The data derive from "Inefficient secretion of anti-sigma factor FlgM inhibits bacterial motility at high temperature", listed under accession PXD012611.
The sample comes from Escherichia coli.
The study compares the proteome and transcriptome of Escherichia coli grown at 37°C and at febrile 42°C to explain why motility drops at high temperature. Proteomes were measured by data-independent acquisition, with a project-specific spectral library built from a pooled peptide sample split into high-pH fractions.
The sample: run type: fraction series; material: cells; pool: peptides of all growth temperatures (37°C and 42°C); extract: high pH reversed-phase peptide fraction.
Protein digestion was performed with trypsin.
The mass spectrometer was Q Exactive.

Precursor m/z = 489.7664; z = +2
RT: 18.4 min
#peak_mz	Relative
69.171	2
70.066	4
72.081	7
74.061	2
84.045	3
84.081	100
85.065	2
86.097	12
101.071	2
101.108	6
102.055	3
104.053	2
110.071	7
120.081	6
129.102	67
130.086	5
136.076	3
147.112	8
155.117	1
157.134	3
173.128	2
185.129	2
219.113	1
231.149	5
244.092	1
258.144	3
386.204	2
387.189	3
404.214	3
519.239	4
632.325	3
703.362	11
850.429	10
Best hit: KFAIDQEK 0.99
Molecular formula: C44H71N11O14
Explained intensity: 85%
Bonds covered: 6 of 7
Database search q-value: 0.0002
Residues the ladder does not order: Q6-E7
Ion assignments: {"84.045": "Imm-E-H2O", "84.081": "Imm-K-NH3", "86.097": "Imm-L/I", "101.071": "Imm-Q", "101.108": "a1", "102.055": "Imm-E", "120.081": "Imm-F", "129.102": "y1-H2O", "130.086": "y1-NH3", "147.112": "y1", "258.144": "y2-H2O", "386.204": "y3-H2O", "387.189": "y3-NH3", "404.214": "y3", "519.239": "y4", "632.325": "y5", "703.362": "y6", "850.429": "y7"}